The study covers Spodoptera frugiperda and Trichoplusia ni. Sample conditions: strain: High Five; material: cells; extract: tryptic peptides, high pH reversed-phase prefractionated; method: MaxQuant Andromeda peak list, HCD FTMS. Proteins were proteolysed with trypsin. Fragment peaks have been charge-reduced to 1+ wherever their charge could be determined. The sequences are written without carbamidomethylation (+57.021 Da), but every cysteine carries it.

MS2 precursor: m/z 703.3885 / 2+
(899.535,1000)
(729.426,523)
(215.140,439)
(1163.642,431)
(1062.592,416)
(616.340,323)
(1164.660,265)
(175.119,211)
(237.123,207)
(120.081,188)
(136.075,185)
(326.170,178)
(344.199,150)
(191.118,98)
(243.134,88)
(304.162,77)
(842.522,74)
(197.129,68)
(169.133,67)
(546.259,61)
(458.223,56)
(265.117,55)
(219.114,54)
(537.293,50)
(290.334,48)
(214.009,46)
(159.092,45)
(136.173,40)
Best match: EITYGLINVVER - 0.99
Chemical formula: C63H104N16O20
Matched intensity: 78%
Cleavages seen: 8 of 11
Measured neutral mass: 1404.762 Da
Identified fragments:
Y immonium 136.075
y1 175.119
a2 215.140
int TY-CO 237.123
b2 243.134
int TY 265.117
y2 304.162
b3-H2O 326.170
b5-H2O 546.259
y5 616.340
y6 729.426
y7 842.522
y8 899.535
y9 1062.592
y10 1163.642